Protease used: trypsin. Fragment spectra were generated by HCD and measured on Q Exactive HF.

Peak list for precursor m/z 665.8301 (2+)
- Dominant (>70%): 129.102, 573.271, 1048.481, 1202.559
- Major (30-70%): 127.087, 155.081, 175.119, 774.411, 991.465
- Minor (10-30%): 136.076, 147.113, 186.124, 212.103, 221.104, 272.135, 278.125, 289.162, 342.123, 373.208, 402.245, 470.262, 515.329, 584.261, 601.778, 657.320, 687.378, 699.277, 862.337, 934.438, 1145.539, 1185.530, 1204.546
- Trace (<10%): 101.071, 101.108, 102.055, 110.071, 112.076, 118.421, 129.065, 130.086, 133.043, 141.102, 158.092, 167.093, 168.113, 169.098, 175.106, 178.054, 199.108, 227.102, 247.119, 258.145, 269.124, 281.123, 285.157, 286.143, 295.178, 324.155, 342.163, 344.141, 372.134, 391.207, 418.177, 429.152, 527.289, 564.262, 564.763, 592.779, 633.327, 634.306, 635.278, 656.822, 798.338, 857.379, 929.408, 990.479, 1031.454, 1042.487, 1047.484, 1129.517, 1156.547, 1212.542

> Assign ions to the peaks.
mz,ion
1202.559,y11
1048.481,y9
573.271,y10 2+
991.465,y8
155.081,int(GP)
175.119,y1
127.087,int(GP-CO)
774.411,y6
1145.539,y10
601.778,y11 2+
212.103,int(GPG)
934.438,y7
289.162,y2
402.245,y3
657.320,p-NH3 2+
1185.530,y11-NH3
272.135,y2-NH3
186.124,b2
687.378,y5
515.329,y4
269.124,int(GPGG)
101.108,a1
168.113,b2-H2O
929.408,b9
564.763,y10-NH3 2+
656.822,p-H2O 2+
1031.454,y9-NH3
372.134,int(PGGC[Carbamidomethyl])
158.092,y1-NH3
1042.487,b10
133.043,imm C(cam)
1156.547,b11
169.098,b2-NH3
592.779,y11-H2O 2+
564.262,y10-H2O 2+

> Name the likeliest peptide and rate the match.
KGPGGC[Carbamidomethyl]SD[Carbamidomethyl]LLNR - 0.90